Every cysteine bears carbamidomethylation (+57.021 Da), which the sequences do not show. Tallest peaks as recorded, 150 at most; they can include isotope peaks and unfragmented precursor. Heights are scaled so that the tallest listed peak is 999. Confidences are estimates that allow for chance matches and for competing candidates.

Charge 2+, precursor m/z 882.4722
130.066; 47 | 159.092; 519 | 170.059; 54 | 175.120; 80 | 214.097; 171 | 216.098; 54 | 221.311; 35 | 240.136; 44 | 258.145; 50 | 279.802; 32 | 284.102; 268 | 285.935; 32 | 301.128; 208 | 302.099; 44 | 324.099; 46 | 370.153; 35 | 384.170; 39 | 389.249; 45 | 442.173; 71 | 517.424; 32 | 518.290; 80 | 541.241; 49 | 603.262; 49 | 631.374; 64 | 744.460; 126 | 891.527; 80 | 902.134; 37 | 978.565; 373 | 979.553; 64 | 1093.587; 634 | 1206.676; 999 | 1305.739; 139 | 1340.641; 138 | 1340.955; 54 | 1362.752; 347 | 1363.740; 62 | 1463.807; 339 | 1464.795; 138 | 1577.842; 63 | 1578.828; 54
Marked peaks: 1206.68 is y10, 1093.59 is y9, 159.09 is imm W, 978.57 is y8, 1362.75 is y12, 1463.81 is y13, 284.10 is b2-NH3, 301.13 is b2, 1305.74 is y11, 744.46 is y6, 175.12 is y1, 518.29 is y4, 891.53 is y7, 442.17 is b4-NH3, 631.37 is y5, 1577.84 is y14, 216.10 is internal NT, 258.15 is internal TGV, 541.24 is b5-NH3, 389.25 is y3, 384.17 is b3-H2O
Peptide call: WNTGVLDSFLIEITR [0.99]
Molecular formula: C81H126N20O24
Monoisotopic mass: 1762.9254 Da
Precursor error: +2.5 ppm
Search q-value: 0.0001
Neutral mass: 1762.930 Da

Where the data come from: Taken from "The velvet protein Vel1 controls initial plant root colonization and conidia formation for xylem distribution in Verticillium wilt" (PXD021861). Source species: Verticillium dahliae JR2. Mycelium grown 72 h in potato dextrose medium; lysate GFP-Trap pull-down, glycine elution, chloroform-methanol precipitation, RapiGest, trypsin digestion, StageTip cleanup; nanoLC on PepMap C18 50 cm column, Q Exactive HF, HCD, label-free quantification. Recorded for this sample: strain: JR2; material: mycelium; medium: potato dextrose medium; time: 72 h growth; extract: GFP-Trap affinity pull-down. Peptides were produced with trypsin as the protease. Tandem mass spectra were obtained on Q Exactive HF. Fragment m/z values are singly charged equivalents where a charge could be assigned, and as recorded otherwise.